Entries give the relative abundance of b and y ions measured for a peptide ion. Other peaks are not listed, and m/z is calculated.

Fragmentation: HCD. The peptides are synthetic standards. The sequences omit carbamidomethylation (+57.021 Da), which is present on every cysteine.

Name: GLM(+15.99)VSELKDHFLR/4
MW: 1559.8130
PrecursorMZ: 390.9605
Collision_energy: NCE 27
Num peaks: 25
171.113 143 b2
175.119 77 y1
218.139 32 y3^2+
286.669 92 y4^2+
288.203 106 y2
310.184 107 y7^3+
318.148 44 b3
344.182 71 y5^2+
353.198 6 y8^3+
382.208 80 y9^3+
408.230 141 y6^2+
415.231 64 y10^3+
417.217 5 b4
435.271 168 y3
464.243 134 y11^3+
464.772 224 y7^2+
501.938 5 y12^3+
504.249 6 b5
529.293 97 y8^2+
572.330 164 y4
572.809 999 y9^2+
622.343 130 y10^2+
687.357 168 y5
815.452 74 y6
928.536 25 y7

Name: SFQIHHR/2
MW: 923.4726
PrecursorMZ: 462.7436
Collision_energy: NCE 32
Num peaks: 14
175.119 710 y1
235.108 335 b2
281.664 48 y4^2+
312.178 565 y2
345.693 121 y5^2+
363.166 298 b3
419.228 252 y6^2+
449.237 999 y3
476.250 47 b4
562.321 837 y4
613.309 76 b5
690.379 967 y5
750.368 40 b6
837.448 26 y6

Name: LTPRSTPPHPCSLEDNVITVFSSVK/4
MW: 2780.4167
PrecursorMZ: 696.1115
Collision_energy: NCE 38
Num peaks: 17
147.113 722 y1
215.139 433 b2
246.181 146 y2
333.213 204 y3
420.245 237 y4
567.314 812 y5
622.814 189 b11^2+
656.373 281 b6
722.872 262 b13^2+
767.430 922 y7
787.393 391 b14^2+
844.907 592 b15^2+
856.436 121 y23^3+
880.514 518 y8
901.928 910 b16^2+
951.462 155 b17^2+
987.537 999 b9

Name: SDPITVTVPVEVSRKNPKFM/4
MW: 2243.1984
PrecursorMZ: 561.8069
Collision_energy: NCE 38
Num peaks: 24
150.058 183 y1
203.066 271 b2
297.127 192 y2
300.119 172 b3
413.203 78 b4
477.931 468 y12^3+
504.276 72 y8^2+
514.251 96 b5
522.274 246 y4
553.811 133 y9^2+
613.319 51 b6
618.332 602 y10^2+
667.866 369 y11^2+
714.367 143 b7
716.392 999 y12^2+
765.927 48 y13^2+
816.451 65 y14^2+
910.499 210 b17^2+
916.509 43 y16^2+
1007.545 79 y8
1106.614 41 y9
1235.656 118 y10
1334.725 45 y11
1431.778 150 y12

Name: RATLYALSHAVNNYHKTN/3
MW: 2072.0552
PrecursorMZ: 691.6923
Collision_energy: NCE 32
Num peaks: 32
133.061 103 y1
234.108 50 y2
338.692 105 b6^2+
362.203 434 y3
395.235 34 b7^2+
438.751 85 b8^2+
442.277 95 b4
499.262 193 y4
507.280 725 b9^2+
542.799 911 b10^2+
592.333 244 b11^2+
599.292 111 y10^2+
605.341 219 b5
642.808 76 y11^2+
649.354 256 b12^2+
662.326 53 y5
676.378 545 b6
706.376 515 b13^2+
776.369 38 y6
787.907 414 b14^2+
789.462 470 b7
856.437 134 b15^2+
876.494 999 b8
890.411 163 y7
920.484 68 b16^2+
989.480 209 y8
1013.553 72 b9
1060.517 240 y9
1084.590 45 b10
1183.658 27 b11
1197.576 49 y10
1284.608 35 y11

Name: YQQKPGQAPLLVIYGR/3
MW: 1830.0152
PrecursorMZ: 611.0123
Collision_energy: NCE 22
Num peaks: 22
175.119 299 y1
232.140 101 y2
292.129 501 b2
395.204 323 y3
420.188 141 b3
451.230 565 b8^2+
465.792 999 y8^2+
499.756 158 b9^2+
501.311 208 y9^2+
508.288 708 y4
548.283 230 b4
556.298 449 b10^2+
607.356 836 y5
612.840 477 b11^2+
662.375 270 b12^2+
702.357 344 b6
706.425 189 y13^2+
720.440 540 y6
770.454 771 y14^2+
830.416 366 b7
901.453 463 b8
930.577 376 y8

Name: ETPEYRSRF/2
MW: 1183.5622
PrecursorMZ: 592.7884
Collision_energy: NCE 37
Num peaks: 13
166.086 51 y1
231.098 139 b2
322.187 46 y2
364.696 684 y5^2+
409.219 145 y3
477.743 770 y7^2+
510.249 999 b8^2+
528.267 659 y8^2+
728.384 57 y5
776.357 29 b6
857.426 23 y6
863.389 34 b7
954.479 208 y7

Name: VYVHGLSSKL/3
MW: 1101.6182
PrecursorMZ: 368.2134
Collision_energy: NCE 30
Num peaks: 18
132.102 187 y1
250.137 16 b4^2+
260.197 187 y2
263.139 137 b2
274.176 4 y5^2+
347.229 88 y3
362.207 109 b3
371.216 999 y7^2+
420.751 187 y8^2+
434.261 147 y4
499.266 36 b4
502.282 182 y9^2+
547.345 62 y5
556.288 16 b5
604.366 360 y6
669.372 11 b6
741.425 290 y7
840.494 23 y8

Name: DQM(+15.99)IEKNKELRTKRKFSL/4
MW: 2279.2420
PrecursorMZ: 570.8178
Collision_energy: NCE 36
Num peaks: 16
132.102 181 y1
244.093 546 b2
383.580 122 y9^3+
391.128 203 b3
507.307 124 y12^3+
518.325 153 y8^2+
550.005 272 y13^3+
574.867 741 y9^2+
593.020 269 y14^3+
630.714 525 y15^3+
639.388 350 y10^2+
679.726 999 y16^3+
703.436 361 y11^2+
760.457 373 y12^2+
824.504 320 y13^2+
889.026 331 y14^2+

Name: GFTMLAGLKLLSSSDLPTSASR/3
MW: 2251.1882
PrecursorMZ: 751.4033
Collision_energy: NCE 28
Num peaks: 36
175.119 33 y1
205.097 58 b2
262.151 13 y2
306.145 118 b3
309.664 275 y6^2+
333.188 17 y3
366.206 33 y7^2+
420.220 43 y4
437.185 44 b4
521.268 65 y5
550.269 51 b5
618.321 999 y6
621.307 78 b6
678.328 23 b7
731.399 219 y14^2+
731.405 219 y7
761.403 49 b15^2+
787.941 19 y15^2+
791.412 47 b8
816.452 152 y16^2+
846.432 127 y8
851.970 210 y17^2+
908.512 150 y18^2+
919.507 32 b9
933.464 88 y9
974.033 83 y19^2+
1020.496 67 y10
1024.556 55 y20^2+
1032.591 94 b10
1107.528 128 y11
1145.675 66 b11
1220.612 42 y12
1232.707 23 b12
1333.696 24 y13
1521.798 65 b15
1634.882 23 b16

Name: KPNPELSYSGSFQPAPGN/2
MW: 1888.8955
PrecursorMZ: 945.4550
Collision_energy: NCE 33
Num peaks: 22
133.061 36 y1
190.082 70 y2
226.155 19 b2
287.135 999 y3
340.198 27 b3
358.172 37 y4
455.225 143 y5
566.293 22 b5
580.783 8 b11^2+
583.283 7 y6
679.377 33 b6
718.346 9 b13^2+
766.409 21 b7
766.873 10 b14^2+
929.473 27 b8
1016.505 16 b9
1073.526 5 b10
1160.558 31 b11
1307.627 26 b12
1324.617 8 y13
1435.685 44 b13
1603.775 14 b15

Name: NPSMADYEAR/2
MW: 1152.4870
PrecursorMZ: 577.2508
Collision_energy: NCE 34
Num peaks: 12
175.119 530 y1
212.103 422 b2
246.156 492 y2
299.135 102 b3
375.199 146 y3
520.229 163 y9^2+
538.262 716 y4
653.289 544 y5
724.326 999 y6
855.367 757 y7
942.399 792 y8
1039.451 142 y9